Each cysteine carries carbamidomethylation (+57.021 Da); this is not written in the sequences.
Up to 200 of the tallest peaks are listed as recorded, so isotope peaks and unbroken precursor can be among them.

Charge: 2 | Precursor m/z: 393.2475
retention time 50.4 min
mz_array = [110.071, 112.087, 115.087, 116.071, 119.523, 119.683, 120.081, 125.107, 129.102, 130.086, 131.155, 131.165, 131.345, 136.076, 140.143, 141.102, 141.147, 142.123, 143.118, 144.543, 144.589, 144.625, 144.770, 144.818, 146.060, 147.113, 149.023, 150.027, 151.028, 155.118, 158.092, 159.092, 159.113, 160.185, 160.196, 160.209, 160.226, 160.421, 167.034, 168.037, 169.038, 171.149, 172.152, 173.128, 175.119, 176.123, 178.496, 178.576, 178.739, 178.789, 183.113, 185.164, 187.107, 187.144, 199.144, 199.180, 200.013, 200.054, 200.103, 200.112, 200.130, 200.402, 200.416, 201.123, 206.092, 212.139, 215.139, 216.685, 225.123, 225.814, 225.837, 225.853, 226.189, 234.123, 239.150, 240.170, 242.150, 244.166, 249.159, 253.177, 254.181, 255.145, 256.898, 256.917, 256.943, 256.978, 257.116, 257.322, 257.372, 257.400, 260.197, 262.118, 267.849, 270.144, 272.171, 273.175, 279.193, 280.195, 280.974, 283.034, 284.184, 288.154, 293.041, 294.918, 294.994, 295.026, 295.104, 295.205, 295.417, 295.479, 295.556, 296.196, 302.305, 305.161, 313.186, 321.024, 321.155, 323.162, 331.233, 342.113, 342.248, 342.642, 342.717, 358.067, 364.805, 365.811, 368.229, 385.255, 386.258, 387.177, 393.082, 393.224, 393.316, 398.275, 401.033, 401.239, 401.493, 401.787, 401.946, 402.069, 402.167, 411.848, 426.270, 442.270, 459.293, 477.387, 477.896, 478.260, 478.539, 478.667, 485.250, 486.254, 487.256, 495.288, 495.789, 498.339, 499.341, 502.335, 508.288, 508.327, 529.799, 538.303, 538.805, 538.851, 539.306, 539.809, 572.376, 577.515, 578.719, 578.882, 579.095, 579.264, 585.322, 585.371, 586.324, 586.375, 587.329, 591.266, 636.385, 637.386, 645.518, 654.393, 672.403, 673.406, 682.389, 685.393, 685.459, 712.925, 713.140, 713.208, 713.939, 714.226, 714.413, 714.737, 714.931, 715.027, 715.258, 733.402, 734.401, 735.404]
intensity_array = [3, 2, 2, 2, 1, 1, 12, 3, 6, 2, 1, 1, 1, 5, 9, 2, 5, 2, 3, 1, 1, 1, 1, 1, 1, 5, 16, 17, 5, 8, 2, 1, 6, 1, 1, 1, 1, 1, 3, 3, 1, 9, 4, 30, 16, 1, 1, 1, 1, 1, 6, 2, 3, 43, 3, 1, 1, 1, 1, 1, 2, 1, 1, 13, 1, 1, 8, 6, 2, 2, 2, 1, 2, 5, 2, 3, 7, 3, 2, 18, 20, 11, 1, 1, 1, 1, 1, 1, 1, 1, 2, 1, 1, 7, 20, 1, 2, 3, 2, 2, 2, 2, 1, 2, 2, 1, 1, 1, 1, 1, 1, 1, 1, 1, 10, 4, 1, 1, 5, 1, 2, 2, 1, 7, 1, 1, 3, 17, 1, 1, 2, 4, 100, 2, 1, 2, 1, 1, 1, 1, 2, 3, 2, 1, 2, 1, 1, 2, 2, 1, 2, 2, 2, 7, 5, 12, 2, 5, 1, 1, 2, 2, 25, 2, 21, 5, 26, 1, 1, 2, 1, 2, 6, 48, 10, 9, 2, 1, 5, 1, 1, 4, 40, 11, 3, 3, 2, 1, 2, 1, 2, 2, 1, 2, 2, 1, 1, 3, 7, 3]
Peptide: LSSLLPR
Probability correct: 90%
Runners-up: LSSILPR (confidence 10%)
Mass alone cannot separate the I and L versions.
Mods: none | Calculated mass: 784.4807 Da | Precursor error: -0.3 ppm | Intensity explained: 27% | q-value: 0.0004
Fragment annotation under the best match: 112.09: immonium R-NH3; 158.09: y_1-NH3; 173.13: a_2; 175.12: y_1; 176.12: y_1 isotope; 183.11: b_2-H2O; 201.12: b_2; 255.15: y_2-NH3; 270.14: b_3-H2O; 272.17: y_2; 273.18: y_2 isotope; 284.18: y_5-H2O++; 288.15: b_3; 368.23: y_3-NH3; 385.26: y_3; 386.26: y_3 isotope; 401.24: b_4; 498.34: y_4; 499.34: y_4 isotope; 585.37: y_5; 586.38: y_5 isotope; 654.39: y_6-H2O; 672.40: y_6; 673.41: y_6 isotope
Likely interfering peptide: TILQAIK, 2+, precursor 393.76. Ions: 147.11: y_1; 215.14: b_2; 260.20: y_2; 331.23: y_3; 459.29: y_4; 572.38: y_5; 685.46: y_6

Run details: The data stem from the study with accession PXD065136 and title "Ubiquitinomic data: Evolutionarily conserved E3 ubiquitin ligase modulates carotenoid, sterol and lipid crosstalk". The sample comes from Phaffia rhodozyma. Sample details: strain: CBS 6938; genotype: wild type; material: cells; time: 12 h culture; extract: K-ε-GG ubiquitin remnant peptide enrichment. The protease used was trypsin. The fragmentation method was HCD, and the measurements were made on Q Exactive HF-X.